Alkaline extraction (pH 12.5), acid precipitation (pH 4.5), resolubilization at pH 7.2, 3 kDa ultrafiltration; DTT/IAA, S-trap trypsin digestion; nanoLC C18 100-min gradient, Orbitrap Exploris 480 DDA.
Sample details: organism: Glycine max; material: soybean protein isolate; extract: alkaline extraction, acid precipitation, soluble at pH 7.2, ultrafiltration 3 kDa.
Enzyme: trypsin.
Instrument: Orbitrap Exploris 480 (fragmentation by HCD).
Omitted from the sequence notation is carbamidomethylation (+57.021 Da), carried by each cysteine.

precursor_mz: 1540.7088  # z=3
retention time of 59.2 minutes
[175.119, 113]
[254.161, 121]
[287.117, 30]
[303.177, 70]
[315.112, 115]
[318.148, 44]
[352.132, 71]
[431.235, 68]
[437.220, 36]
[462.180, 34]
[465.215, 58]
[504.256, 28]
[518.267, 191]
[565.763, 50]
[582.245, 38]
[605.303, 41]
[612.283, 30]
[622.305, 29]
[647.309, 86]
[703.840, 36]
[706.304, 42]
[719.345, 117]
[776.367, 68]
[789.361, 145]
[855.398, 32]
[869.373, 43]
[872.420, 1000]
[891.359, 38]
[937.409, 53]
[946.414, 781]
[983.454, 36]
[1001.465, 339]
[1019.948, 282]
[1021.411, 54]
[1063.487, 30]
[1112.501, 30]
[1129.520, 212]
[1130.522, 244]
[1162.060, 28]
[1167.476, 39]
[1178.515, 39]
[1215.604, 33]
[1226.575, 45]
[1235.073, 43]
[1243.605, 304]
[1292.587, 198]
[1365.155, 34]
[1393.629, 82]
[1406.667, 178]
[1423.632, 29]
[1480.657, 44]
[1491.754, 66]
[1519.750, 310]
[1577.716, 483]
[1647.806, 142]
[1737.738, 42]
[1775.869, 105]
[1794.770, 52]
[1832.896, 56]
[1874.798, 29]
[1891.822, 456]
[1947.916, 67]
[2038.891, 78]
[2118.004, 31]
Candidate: RPSYTNGPQEIYIQQGN[Deamidated]GIFGM[Oxidation]IFPGCPSTYQEPQESQQR
Assignment confidence: high
Formula: C201H299N55O67S2; Theoretical neutral mass: 4619.1122 Da; Mass error: -1.6 ppm; Matched intensity: 90%; Backbone bonds with an ion: 31 of 39; Stretches of unproven order: R1-P2, S3-Y4, P8-E10, G18-I19, G21-M22, Q32-E33, P34-Q35
Matched peaks: y1 175.119, y2 303.177, y3 431.235, y4 518.267, y5 647.309, y7 872.420, y9 1129.520, y10 1292.587, y11 1393.629, y12 1480.657, y13 1577.716, y13++ 789.361, y14 1737.738, y14++ 869.373, y15 1794.770, y16 1891.822, y16++ 946.414, y17 2038.891, y17++ 1019.948, y20++ 1178.515, b2 254.161, b4 504.256, b5 605.303, b6 719.345, b7 776.367, b10 1130.522, b10++ 565.763, b11 1243.605, b11++ 622.305, b12 1406.667, b12++ 703.840, b13 1519.750, b14 1647.806, b15 1775.869, b16 1832.896, b17 1947.916, b19 2118.004, b22++ 1235.073, b24++ 1365.155, y16-NH3 1874.798, y16-H2O++ 937.409, b10-H2O 1112.501, b11-NH3 1226.575, a11 1215.604, a13 1491.754, int. PGC 315.112, int. GM[Oxidation]I 318.148, int. FGM[Oxidation] 352.132, int. FPGC 462.180, int. IFGM[Oxidation] 465.215, int. PSTYQE 706.304